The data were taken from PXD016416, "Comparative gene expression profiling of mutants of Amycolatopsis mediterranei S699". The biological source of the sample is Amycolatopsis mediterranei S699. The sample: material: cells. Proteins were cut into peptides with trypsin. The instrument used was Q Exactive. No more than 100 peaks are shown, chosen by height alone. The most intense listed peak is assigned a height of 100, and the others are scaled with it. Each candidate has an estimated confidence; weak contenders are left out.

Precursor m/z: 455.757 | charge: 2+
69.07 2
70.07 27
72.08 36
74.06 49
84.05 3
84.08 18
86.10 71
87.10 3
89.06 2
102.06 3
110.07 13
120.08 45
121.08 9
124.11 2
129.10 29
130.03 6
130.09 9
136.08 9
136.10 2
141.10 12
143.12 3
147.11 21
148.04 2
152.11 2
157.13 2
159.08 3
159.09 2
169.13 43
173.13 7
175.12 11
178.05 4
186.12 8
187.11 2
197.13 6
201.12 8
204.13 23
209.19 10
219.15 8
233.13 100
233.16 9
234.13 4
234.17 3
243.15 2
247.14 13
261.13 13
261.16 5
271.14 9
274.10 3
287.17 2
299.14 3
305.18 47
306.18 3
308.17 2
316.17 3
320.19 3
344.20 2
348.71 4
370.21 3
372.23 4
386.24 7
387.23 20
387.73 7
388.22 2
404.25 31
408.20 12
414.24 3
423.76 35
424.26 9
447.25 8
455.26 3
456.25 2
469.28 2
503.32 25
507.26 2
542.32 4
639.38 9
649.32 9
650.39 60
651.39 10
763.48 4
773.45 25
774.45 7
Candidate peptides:
1. M(+15.99)IFVVTGK	0.99
Mods: oxidation on M1
Formula: C42H71N9O11S
Monoisotopic mass: 909.4994 Da
Intensity explained: 71%
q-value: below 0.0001
Protein match: Phosphate-specific transport system accessory protein PhoU (RAM_46175, A0A9R0UEB2)
Taxon: Amycolatopsis mediterranei
Measured neutral mass: 909.499 Da
Ion assignments: 233.13: a2; 86.10: immonium L/I; 650.39: y6; 74.06: immonium T; 305.18: y3; 120.08: immonium F; 72.08: immonium V; 423.76: precursor-CH4SO++; 404.25: y4; 129.10: y1-H2O; 503.32: y5; 204.13: y2; 147.11: y1; 84.08: immonium K-NH3; 247.14: FV internal; 261.13: b2; 408.20: b3; 651.39: y6 isotope; 121.08: immonium F isotope; 424.26: precursor-CH4SO++ isotope; 130.09: y1-NH3; 201.12: VT internal; 447.25: precursor-NH3++; 186.12: y2-H2O; 219.15: FV-CO internal; 386.24: y4-H2O; 173.13: VT-CO internal; 197.13: b2-CH4SO; 234.13: a2 isotope; 763.48: y7; 87.10: immonium L/I isotope; 159.08: TG internal; 306.18: y3 isotope; 507.26: b4; 187.11: y2-NH3; 287.17: y3-H2O; 344.20: b3-CH4SO